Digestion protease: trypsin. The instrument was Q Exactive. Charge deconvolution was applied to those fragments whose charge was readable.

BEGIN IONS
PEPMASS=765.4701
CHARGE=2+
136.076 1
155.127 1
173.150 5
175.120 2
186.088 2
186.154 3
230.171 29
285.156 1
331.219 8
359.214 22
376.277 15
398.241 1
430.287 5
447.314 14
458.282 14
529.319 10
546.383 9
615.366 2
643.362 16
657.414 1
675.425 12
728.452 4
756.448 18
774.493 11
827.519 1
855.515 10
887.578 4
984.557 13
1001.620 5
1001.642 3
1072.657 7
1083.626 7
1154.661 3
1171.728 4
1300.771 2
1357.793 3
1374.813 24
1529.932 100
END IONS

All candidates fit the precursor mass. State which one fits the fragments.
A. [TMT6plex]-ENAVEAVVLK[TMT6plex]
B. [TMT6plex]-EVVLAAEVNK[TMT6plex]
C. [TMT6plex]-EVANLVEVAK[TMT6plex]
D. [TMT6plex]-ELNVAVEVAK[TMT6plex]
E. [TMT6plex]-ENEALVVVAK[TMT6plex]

Choose C, [TMT6plex]-EVANLVEVAK[TMT6plex]. Compare the matched b and y ions: 6 for A, 6 for B, 18 for C, 12 for D and 8 for E.

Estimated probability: 99%
Interpreted peaks:
- y1+ +K[TMT6plex], 376.277
- y2+ +A, 447.314
- y3+ +V, 546.383
- y4+ +E, 675.425
- y5+ +V, 774.493
- y6+ +L, 887.578
- y7+ +N, 1001.620
- y8+ +A, 1072.657
- y9+ +V, 1171.728
- b1+ +[TMT6plex]-E, 359.214
- b2+ +V, 458.282
- b3+ +A, 529.319
- b4+ +N, 643.362
- b5+ +L, 756.448
- b6+ +V, 855.515
- b7+ +E, 984.557
- b8+ +V, 1083.626
- b9+ +A, 1154.661
- y4-H2O+, 657.414
- a1+, 331.219
- a2+, 430.287
- a4+, 615.366
- a5+, 728.452
- a6+, 827.519
- precursor+, 1529.932
- internal AN, 186.088
- internal VAN, 285.156
- internal VANL, 398.241
- intact tag, 230.171